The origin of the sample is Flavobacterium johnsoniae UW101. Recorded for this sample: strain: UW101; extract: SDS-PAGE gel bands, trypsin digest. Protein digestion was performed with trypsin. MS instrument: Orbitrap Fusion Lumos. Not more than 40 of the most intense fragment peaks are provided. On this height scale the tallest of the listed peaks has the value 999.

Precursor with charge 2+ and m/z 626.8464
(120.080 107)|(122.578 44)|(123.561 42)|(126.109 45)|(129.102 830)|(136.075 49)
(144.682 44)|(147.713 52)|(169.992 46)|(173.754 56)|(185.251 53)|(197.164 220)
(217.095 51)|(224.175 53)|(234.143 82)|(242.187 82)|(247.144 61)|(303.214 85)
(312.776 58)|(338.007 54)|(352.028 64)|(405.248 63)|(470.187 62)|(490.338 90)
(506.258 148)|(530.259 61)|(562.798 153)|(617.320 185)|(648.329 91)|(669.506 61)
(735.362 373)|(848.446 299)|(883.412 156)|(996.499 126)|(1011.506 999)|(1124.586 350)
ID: KIYLSETDRK
Assignment confidence: 99%
Next best: none close
Modified residues: none
Chemical formula: C55H93N15O18
Mass error: -3.2 ppm
Bond coverage: 6 of 9
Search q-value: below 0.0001
Protein: Large ribosomal subunit assembly factor BipA (bipA, A5FA32)
Residues: 585-594
Taxon: Flavobacterium johnsoniae
Residues the ladder does not order: E6-D8, R9-K10
Ions assigned:
303.214,y2
648.329,y5
735.362,y6
848.446,y7
1011.506,y8
506.258,y8++
1124.586,y9
562.798,y9++
242.187,b2
405.248,b3
129.102,y1-H2O
224.175,b2-H2O
136.075,Y immonium